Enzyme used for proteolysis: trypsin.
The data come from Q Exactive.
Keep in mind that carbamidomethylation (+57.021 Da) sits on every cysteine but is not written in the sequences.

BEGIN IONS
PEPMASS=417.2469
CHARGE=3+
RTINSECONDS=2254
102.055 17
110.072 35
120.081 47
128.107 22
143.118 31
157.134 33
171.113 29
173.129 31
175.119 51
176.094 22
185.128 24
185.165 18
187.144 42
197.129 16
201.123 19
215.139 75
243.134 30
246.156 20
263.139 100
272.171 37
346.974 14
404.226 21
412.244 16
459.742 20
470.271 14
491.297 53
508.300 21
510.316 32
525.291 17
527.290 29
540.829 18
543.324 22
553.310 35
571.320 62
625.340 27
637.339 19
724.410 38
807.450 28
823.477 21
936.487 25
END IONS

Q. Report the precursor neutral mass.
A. Applying (m/z − 1.00728) × 3 yields 1248.719 Da.

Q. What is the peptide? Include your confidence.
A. LEALVVDHVVR
Confidence in the match: secure, 99%
Other contenders: none close

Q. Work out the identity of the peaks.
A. 102.055 = immonium E, 110.072 = immonium H, 175.119 = y1, 215.139 = a2, 243.134 = b2, 412.244 = y7^2, 510.316 = y4, 625.340 = y5, 724.410 = y6, 823.477 = y7